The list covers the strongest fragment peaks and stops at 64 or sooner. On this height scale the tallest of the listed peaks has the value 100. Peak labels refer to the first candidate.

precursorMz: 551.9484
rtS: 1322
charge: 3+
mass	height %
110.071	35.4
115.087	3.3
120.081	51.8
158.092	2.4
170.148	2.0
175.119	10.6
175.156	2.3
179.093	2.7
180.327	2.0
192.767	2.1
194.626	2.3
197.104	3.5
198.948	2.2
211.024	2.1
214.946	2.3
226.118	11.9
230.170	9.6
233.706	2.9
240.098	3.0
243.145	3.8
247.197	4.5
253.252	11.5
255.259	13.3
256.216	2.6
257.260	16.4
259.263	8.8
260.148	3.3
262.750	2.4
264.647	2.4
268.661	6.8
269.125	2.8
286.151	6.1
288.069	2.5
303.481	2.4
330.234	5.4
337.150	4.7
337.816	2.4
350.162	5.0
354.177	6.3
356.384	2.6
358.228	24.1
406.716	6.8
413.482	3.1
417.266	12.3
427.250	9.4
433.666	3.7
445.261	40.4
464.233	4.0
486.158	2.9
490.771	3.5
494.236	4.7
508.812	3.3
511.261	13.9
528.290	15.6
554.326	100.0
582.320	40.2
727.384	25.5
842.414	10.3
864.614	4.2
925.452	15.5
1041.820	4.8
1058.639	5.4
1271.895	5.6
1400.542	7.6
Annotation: y1 = 175.119; y4 = 528.290; y4++ = 264.647; y6 = 727.384; y7 = 842.414; y8 = 925.452; b1 = 358.228; b2 = 445.261; b3 = 582.320; b5++ = 406.716; b6++ = 464.233; y1-NH3 = 158.092; y2-NH3 = 286.151; y4-NH3 = 511.261; b2-H2O = 427.250; a1 = 330.234; a2 = 417.266; a3 = 554.326; internal QP = 226.118; internal QPQ = 354.177; Imm-H = 110.071; Imm-F = 120.081; tag ion = 230.170
Candidates:
1. [+229.1629]-QSHFT[-18.0106]DAQPQQR 90%
PTMs: a TMT 6/10/11-plex tag on the N-terminus and dehydration on T5; Elemental formula: C68[13C]4H109N22[15N]O22; Matched intensity: 72%; Backbone bonds with an ion: 8 of 11; Protein match: Cupin type-1 domain-containing protein (KIW84_055587, A0A9D4WZ10); Organism: Pisum sativum; Neutral mass: 1652.823 Da

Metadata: The material is from Lathyrus oleraceus subsp. oleraceus. Proteolysis: trypsin. Data acquired on Q Exactive.